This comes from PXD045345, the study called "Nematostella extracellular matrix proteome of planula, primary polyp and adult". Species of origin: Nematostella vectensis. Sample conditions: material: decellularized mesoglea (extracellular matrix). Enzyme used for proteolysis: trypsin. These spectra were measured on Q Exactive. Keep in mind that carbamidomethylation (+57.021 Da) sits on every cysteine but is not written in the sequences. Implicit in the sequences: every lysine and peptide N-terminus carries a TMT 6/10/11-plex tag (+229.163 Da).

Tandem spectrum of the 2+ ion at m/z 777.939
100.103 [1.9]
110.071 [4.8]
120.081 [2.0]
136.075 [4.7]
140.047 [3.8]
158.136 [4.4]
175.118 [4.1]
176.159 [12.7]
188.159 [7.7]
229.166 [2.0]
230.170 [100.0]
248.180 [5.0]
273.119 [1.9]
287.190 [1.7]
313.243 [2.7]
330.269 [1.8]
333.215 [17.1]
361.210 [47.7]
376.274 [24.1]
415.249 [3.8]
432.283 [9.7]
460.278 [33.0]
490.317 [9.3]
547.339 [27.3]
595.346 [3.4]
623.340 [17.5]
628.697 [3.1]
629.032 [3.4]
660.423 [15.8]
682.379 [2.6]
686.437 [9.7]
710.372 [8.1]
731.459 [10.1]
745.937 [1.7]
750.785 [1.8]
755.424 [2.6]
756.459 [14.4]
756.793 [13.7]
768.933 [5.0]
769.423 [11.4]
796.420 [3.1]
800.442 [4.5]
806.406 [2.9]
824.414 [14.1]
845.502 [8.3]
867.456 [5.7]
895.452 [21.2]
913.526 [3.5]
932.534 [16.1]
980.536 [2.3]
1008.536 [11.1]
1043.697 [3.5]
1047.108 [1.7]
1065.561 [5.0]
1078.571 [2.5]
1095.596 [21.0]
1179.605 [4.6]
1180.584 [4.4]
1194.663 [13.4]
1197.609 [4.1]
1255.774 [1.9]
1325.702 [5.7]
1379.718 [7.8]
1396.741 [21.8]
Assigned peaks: 136.075 [Imm-Y]; 230.170 [cleaved tag]; 273.119 [int(SNA)]; 333.215 [a1]; 361.210 [b1]; 376.274 [y1]; 432.283 [a2]; 460.278 [b2]; 490.317 [y2]; 547.339 [y3]; 595.346 [a3]; 623.340 [b3]; 660.423 [y4]; 682.379 [a4]; 710.372 [b4]; 731.459 [y5]; 768.933 [precursor-18(2+)]; 769.423 [precursor-17(2+)]; 796.420 [a5]; 806.406 [b5-18]; 824.414 [b5]; 845.502 [y6]; 867.456 [a6]; 895.452 [b6]; 932.534 [y7]; 980.536 [a7]; 1008.536 [b7]; 1065.561 [b8]; 1078.571 [y8-17]; 1095.596 [y8]; 1179.605 [b9]; 1194.663 [y9]
Match: MVYSNALGNK, 0.99
Mods: only the fixed ones
Formula: C63[13C]8H117N15[15N]2O19S
Calculated monoisotopic mass: 1553.8641 Da
Matched intensity: 74%
Bonds covered: 9 of 9
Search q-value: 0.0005
Protein: Sorting nexin-8 (NEMVEDRAFT_v1g248001, A7SXR2)
Position in protein: 531-540
Organism: Nematostella vectensis